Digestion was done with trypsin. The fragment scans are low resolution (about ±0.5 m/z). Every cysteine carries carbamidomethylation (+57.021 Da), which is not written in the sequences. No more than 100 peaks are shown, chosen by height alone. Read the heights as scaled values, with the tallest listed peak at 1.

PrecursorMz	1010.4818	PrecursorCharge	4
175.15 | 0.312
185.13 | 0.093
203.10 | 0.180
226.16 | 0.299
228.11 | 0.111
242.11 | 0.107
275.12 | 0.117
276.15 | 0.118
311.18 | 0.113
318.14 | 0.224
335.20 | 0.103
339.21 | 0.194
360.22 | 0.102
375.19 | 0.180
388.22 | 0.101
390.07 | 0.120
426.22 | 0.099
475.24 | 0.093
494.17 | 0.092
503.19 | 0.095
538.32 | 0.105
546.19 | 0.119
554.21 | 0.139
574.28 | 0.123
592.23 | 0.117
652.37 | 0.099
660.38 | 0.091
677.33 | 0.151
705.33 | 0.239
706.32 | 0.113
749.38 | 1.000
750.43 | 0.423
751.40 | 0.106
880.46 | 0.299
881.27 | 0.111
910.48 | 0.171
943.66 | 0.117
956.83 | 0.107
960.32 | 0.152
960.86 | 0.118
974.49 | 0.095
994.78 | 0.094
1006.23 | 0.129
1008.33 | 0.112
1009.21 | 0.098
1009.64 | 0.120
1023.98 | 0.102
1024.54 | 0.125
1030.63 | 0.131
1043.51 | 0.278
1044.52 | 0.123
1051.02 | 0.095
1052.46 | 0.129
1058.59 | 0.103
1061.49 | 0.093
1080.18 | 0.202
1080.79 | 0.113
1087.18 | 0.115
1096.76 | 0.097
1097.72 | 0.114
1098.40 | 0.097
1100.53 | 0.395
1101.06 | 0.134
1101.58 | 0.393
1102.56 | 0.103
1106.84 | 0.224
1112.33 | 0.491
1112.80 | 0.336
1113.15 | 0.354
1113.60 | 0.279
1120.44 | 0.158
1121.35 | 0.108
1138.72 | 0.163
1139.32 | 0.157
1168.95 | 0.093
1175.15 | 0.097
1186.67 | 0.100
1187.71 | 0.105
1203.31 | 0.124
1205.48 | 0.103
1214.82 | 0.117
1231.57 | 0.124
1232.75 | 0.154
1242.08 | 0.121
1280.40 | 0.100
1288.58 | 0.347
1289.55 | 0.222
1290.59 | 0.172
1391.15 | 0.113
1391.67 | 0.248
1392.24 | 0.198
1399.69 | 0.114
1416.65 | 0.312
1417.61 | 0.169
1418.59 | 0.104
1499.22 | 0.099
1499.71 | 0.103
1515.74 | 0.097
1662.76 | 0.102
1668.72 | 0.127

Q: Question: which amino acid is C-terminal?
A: Arginine, symbol R.

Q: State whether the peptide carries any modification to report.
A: No reportable modification.

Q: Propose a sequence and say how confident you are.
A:
1) MADCGGLPQISQPAKLAEAFKYFVQGMGYMPSASMTR, secure

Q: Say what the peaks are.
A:
* 175.15 = y1
* 185.13 = b2-H2O
* 203.10 = b2
* 276.15 = y2
* 318.14 = b3
* 375.19 = y7++
* 494.17 = y4
* 592.23 = b6
* 652.37 = y6
* 677.33 = a7
* 705.33 = b7
* 706.32 = b7 13C
* 749.38 = y7
* 750.43 = y7 13C
* 880.46 = y8
* 881.27 = y8 13C
* 1006.23 = parent-H2O++++
* 1043.51 = y9 or b10
* 1051.02 = y18++
* 1100.53 = y10
* 1112.33 = y30+++
* 1186.67 = y21++
* 1231.57 = y11
* 1288.58 = y12
* 1289.55 = y12 13C
* 1391.67 = y25++
* 1416.65 = y13
* 1417.61 = y13 13C
* 1499.22 = y27++ or b28++
* 1515.74 = y14
* 1662.76 = y15

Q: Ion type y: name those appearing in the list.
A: y1, y2, y4, y6, y7, y8, y10, y11, y12, y13, y14, y15, y18, y21, y25 and y30.